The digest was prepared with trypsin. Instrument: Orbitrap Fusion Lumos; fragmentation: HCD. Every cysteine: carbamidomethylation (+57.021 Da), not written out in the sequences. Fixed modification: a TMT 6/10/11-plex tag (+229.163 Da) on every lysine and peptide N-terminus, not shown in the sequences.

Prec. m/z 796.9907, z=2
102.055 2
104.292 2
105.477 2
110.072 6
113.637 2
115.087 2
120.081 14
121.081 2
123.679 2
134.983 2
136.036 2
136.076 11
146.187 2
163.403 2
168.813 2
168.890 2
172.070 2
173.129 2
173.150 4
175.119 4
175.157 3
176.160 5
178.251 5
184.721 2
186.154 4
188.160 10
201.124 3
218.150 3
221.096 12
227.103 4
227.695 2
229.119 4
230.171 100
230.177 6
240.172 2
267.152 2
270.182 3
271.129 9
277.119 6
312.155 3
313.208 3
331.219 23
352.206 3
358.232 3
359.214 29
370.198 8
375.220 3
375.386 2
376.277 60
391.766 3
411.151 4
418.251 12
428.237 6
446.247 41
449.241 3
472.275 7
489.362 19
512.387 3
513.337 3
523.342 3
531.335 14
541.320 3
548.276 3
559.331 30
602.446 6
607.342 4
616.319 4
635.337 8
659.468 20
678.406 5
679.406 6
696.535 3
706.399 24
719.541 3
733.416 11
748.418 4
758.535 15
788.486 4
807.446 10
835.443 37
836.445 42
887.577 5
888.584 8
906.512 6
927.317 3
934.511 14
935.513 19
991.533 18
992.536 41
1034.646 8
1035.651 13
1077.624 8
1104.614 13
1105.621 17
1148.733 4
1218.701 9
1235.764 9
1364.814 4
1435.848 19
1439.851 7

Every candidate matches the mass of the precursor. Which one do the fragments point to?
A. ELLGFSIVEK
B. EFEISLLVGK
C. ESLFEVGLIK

Answer: C
Per candidate, the matched b and y ions number 2 for A, 5 for B and 15 for C.

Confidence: 99%
Fragment ions: 102.055 [immonium E], 120.081 [immonium F], 173.129 [int. SL-CO], 201.124 [int. SL], 229.119 [int. EV], 230.171 [cleaved tag], 270.182 [int. VGL], 277.119 [int. FE], 331.219 [a1+], 359.214 [b1+], 376.277 [y1+], 418.251 [a2+], 428.237 [b2-H2O+], 446.247 [b2+], 489.362 [y2+], 531.335 [a3+], 541.320 [b3-H2O+], 559.331 [b3+], 602.446 [y3+], 659.468 [y4+], 678.406 [a4+], 706.399 [b4+], 758.535 [y5+], 807.446 [a5+], 835.443 [b5+], 887.577 [y6+], 906.512 [a6+], 934.511 [b6+], 991.533 [b7+], 1034.646 [y7+], 1104.614 [b8+], 1105.621 [b8+ 13C]